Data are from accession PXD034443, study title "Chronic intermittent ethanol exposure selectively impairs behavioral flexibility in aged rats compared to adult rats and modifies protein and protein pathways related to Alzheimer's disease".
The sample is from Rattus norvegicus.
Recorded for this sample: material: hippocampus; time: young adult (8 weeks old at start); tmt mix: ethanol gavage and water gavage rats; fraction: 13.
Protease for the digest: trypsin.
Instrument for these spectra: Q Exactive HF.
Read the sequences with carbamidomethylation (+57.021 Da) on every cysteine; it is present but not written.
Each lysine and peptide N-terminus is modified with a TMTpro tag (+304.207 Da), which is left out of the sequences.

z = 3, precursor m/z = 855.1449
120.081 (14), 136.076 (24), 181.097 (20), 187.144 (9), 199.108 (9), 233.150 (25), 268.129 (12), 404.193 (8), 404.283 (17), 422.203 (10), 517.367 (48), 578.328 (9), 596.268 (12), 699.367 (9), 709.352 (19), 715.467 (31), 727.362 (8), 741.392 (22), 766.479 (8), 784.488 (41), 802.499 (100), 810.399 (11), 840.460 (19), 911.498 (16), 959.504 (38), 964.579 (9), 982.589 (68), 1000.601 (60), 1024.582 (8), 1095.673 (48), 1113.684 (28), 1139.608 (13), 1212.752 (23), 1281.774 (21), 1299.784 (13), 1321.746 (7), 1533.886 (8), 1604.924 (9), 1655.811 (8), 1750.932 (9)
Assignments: 802.499: b5, 982.589: b7-H2O, 1000.601: b7, 1095.673: b8-H2O, 517.367: b2, 784.488: b5-H2O, 959.504: y10, 715.467: b4, 1113.684: b8, 233.150: y2, 136.076: immonium Y, 1212.752: b9, 1281.774: b10-H2O, 181.097: int(PT-H2O), 404.283: b1, 1299.784: b10, 1604.924: b13, 199.108: int(PT), 1533.886: b12
Peptide candidates:
#1 VLPTSPTLVSYAAPGPSTSSITI (99%)
Modified residues: only the fixed ones
Mass error: +0.4 ppm
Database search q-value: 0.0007
Order not shown by the fragments: P3-T4, P6-T7, Y11-A12, P14-I21, T22-I23